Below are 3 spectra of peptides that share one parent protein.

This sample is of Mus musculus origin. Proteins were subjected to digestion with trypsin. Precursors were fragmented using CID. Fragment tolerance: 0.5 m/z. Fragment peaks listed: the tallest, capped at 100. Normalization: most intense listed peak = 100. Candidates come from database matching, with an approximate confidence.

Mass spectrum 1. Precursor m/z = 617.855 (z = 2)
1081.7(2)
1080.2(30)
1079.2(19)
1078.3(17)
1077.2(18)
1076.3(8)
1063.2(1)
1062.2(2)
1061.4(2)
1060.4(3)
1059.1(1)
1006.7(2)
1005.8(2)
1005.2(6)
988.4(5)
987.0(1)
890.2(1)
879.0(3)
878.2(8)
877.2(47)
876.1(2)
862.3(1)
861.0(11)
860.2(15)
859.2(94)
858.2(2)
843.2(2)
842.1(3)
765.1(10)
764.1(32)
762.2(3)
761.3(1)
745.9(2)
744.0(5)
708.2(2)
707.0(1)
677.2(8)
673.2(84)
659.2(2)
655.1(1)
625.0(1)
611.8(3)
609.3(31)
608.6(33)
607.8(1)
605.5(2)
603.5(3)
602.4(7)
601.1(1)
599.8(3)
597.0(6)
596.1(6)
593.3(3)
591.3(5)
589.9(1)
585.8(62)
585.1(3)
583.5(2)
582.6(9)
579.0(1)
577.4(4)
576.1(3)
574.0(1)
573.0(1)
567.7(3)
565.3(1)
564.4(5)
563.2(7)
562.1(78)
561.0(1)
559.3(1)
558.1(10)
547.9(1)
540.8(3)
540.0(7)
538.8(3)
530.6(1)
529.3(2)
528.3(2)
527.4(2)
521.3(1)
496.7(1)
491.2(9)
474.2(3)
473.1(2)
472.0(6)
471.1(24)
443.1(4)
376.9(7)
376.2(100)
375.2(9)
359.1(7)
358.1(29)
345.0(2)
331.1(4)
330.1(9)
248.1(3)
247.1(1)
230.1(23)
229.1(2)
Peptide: [+229.1629]-QLSDADK[+229.1629] - 99%
Interpreted peaks: y1 (376.2); b6 (859.2); b4 (673.2); y3 (562.1); y6 (877.2); p-H2O^2 (608.6); y5 (764.1); b1 (358.1); b2 (471.1); b6+i (860.2); b3 (558.1); y5+i (765.1); a1 (330.1); y2 (491.2); y6+i (878.2); y4 (677.2); b3-H2O (540.0); y3+i (563.2); b2+i (472.0); a2 (443.1); y2-NH3 (474.2)

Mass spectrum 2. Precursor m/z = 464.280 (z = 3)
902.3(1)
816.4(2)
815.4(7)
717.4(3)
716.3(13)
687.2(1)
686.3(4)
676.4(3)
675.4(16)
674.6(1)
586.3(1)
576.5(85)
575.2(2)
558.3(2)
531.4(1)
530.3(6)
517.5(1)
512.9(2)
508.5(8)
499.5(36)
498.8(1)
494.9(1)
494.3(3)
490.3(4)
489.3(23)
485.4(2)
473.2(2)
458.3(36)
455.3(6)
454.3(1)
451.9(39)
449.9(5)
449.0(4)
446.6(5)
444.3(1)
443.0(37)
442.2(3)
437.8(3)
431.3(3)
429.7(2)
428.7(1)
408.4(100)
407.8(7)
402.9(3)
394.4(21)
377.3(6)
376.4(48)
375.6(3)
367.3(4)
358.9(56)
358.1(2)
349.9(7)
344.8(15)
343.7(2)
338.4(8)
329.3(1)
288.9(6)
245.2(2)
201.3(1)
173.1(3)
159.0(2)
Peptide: [+229.1629]-HYWVSLK[+229.1629] - 99%
Interpreted peaks: b4^2 (408.4); y3 (576.5); b3^2 (358.9); y1 (376.4); b5^2 (451.9); p-H2O^3 (458.3); b6-H2O^2 (499.5); y2 (489.3); y4 (675.4); b3 (716.3); b6^2 (508.5); y4^2 (338.4); b4 (815.4); y1+i (377.3); y3^2 (288.9); b2 (530.3); b1 (367.3); y2+i (490.3); b3+i (717.4); y4+i (676.4); y5^2 (431.3); immonium W (159.0); y6^2 (512.9); b4+i (816.4); b2+i (531.4)

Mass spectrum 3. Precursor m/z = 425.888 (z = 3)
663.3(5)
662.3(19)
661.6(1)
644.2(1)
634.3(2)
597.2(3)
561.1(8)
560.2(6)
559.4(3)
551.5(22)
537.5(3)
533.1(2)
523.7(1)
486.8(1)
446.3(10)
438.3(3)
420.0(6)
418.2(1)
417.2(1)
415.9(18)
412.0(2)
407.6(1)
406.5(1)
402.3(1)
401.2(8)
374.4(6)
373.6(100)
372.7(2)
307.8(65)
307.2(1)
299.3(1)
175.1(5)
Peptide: [+229.1629]-SESEGRPER - 99%
Interpreted peaks: y5^2 (307.8); b8^2 (551.5); b4 (662.3); y7^2 (415.9); b2 (446.3); y3 (401.2); p-H2O^3 (420.0); y1 (175.1); b4+i (663.3); b6^2 (438.3); y3+i (402.3)

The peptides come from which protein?
Rho guanine nucleotide exchange factor TIAM1 (Tiam1, Q60610).